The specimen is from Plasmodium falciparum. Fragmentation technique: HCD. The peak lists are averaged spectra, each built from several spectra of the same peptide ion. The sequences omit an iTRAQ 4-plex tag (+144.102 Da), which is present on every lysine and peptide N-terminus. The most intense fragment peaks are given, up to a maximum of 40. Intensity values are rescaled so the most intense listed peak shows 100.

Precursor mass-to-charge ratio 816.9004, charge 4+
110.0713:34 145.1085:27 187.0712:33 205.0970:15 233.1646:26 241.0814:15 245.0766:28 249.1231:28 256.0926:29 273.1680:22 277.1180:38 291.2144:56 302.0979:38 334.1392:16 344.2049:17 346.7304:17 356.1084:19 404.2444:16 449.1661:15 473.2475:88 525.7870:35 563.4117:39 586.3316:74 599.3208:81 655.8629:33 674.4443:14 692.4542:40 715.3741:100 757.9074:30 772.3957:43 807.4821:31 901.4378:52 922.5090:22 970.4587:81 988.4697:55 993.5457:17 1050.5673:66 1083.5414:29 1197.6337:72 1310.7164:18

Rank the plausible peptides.
QAELEGESLFEEDEGFIFGADDEKK
Probability: 0.99

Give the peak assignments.
715.3741 b_5 | 473.2475 b_3 | 970.4587 b_8-H2O | 599.3208 y_8^2 | 586.3316 b_4 | 1197.6337 y_8 | 1050.5673 y_7 | 291.2144 y_1 | 988.4697 b_8 | 901.4378 b_7 | 772.3957 b_6 | 692.4542 y_3 | 563.4117 y_2 | 302.0979 int DEG | 277.1180 int FE | 525.7870 y_7^2 | 187.0712 int EG | 655.8629 y_9^2 | 807.4821 y_4 | 757.9074 y_11^2 | 1083.5414 b_9-H2O | 245.0766 int ED | 249.1231 int FE-CO | 145.1085 whole tag | 922.5090 y_5 | 273.1680 b_1 | 1310.7164 y_9 | 346.7304 y_3^2 | 993.5457 y_6 | 344.2049 b_2 | 334.1392 int EGF | 404.2444 y_4^2 | 205.0970 int GF | 449.1661 int DEGF | 674.4443 y_3-H2O